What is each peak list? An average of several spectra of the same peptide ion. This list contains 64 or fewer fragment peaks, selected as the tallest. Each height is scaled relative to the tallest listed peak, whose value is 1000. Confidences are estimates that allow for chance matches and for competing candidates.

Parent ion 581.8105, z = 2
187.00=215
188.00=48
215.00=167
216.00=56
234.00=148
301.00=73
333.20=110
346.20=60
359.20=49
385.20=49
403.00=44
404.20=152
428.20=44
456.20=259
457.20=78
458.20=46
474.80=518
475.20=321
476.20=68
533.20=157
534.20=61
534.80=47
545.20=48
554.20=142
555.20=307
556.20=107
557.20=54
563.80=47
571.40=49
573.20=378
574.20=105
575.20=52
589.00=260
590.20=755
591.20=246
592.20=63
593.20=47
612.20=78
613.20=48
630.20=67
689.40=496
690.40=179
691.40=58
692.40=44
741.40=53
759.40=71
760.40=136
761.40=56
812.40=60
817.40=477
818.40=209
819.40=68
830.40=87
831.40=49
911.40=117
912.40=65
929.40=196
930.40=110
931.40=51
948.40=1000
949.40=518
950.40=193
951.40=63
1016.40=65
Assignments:
234.00  y2 +SK
333.20  y3 +V
404.20  y4 +A
533.20  y5 +E
590.20  y6 +G
689.40  y7 +V
760.40  y8 +A
817.40  y9 +G
948.40  y10 +M
474.80  y10 2+
215.00  b2 +TI
346.20  b3 +M
403.00  b4 +G
630.20  b7 +AVG
759.40  b8 +E
830.40  b9 +A
929.40  b10 +V
1016.40  b11 +S
385.20  b4-H2O
456.20  b5-H2O
555.20  b6-H2O
612.20  b7-H2O
741.40  b8-H2O
812.40  b9-H2O
911.40  b10-H2O
187.00  a2
545.20  a6
457.20  b5-H2O iso1
534.20  y5 iso1
556.20  b6-H2O iso1
591.20  y6 iso1
690.40  y7 iso1
761.40  y8 iso1
818.40  y9 iso1
831.40  b9 iso1
912.40  b10-H2O iso1
949.40  y10 iso1
Best candidate: TIMGAVGEAVSK
Certainty: 99%
Explained intensity: 74%
Bonds covered: 10 of 11

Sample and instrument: Sample from Danio rerio. MS/MS fragmentation: CID. Fragments were measured at unit resolution, so match them within 0.5 m/z.